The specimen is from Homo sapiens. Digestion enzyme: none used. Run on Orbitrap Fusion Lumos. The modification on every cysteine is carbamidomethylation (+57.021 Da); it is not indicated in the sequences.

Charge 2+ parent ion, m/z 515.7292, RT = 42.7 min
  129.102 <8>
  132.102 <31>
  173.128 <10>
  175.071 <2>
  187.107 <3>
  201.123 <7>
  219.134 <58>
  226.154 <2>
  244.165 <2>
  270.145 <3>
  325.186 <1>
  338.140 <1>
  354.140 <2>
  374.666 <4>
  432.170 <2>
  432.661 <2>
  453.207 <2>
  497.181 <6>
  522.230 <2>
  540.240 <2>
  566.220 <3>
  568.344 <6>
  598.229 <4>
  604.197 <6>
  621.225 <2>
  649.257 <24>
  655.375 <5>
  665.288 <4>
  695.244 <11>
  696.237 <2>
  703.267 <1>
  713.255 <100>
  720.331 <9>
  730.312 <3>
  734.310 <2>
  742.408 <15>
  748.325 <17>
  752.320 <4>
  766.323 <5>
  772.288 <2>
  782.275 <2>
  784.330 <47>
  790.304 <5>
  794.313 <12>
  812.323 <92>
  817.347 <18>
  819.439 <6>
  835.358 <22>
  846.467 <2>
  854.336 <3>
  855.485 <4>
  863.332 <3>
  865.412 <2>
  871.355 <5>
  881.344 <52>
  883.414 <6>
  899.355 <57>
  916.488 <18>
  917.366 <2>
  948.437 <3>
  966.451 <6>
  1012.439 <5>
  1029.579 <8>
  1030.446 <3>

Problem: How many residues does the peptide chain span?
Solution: It has 9 residues.

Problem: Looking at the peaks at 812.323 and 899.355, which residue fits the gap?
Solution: The gap amounts to 87.032; the matching residue is serine (S) at residue mass 87.032.

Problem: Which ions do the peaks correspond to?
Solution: y1 132.102; int(VS) 187.107; y2-18 201.123; y2 219.134; int(DHT) 354.140; int(HTDV) 453.207; b4 497.181; int(PDHTD) 566.220; b5 598.229; b6-64 649.257; int(PDHTDV) 665.288; b6-18 695.244; b6 713.255; b7-64 748.325; a7 784.330; b7-18 794.313; b7 812.323; b8-64 835.358; a8 871.355; b8-18 881.344; y8 883.414; b8 899.355; prec 1030.446

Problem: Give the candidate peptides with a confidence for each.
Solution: M[Oxidation]PDHTDVSL
Confidence: almost certain, 99%